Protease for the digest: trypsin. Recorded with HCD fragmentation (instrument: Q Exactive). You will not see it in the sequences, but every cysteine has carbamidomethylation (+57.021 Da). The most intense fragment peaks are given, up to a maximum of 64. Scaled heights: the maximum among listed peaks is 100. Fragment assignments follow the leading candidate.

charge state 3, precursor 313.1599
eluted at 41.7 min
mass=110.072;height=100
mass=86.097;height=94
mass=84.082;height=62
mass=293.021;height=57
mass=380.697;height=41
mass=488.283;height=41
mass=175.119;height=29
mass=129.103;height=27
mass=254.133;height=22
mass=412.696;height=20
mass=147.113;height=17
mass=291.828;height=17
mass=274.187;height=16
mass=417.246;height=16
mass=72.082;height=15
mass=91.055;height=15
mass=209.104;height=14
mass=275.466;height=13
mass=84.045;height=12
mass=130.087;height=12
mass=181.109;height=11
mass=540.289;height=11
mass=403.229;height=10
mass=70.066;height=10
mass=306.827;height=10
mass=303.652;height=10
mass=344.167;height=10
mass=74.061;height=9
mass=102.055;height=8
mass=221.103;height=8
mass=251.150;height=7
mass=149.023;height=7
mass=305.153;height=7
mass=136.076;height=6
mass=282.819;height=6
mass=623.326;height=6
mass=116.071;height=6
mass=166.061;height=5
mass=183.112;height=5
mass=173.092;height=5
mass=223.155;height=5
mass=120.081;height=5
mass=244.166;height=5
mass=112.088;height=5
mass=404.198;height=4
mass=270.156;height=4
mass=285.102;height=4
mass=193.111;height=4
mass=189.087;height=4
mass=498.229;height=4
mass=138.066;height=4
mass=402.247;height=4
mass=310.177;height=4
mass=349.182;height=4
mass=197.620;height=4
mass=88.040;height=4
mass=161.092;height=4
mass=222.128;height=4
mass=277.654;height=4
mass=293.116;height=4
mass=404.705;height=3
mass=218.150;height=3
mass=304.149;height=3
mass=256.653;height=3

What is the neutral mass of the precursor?
Computed: 936.458 Da. Method: (m/z − 1.00728) × 3.

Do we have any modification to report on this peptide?
Yes. Modification list: oxidation on M3.

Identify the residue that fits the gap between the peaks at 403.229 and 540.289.
A gap of 137.060 fits histidine (H), residue mass 137.059.

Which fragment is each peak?
y1 = 175.119, y2 = 274.187, y3 = 403.229, y4 = 540.289, y5^2 = 344.167, y6^2 = 412.696, y6^3 = 275.466, b2 = 251.150, y3-H2O^2 = 193.111, y5-CH4SO = 623.326, y6-CH4SO^2 = 380.697, a2 = 223.155, precursor-CH4SO^3 = 291.828, V immonium = 72.082, E-H2O immonium = 84.045, L/I immonium = 86.097, E immonium = 102.055, H immonium = 110.072, R-NH3 immonium = 112.088

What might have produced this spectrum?
LHM(+15.99)HEVR (confidence 99%)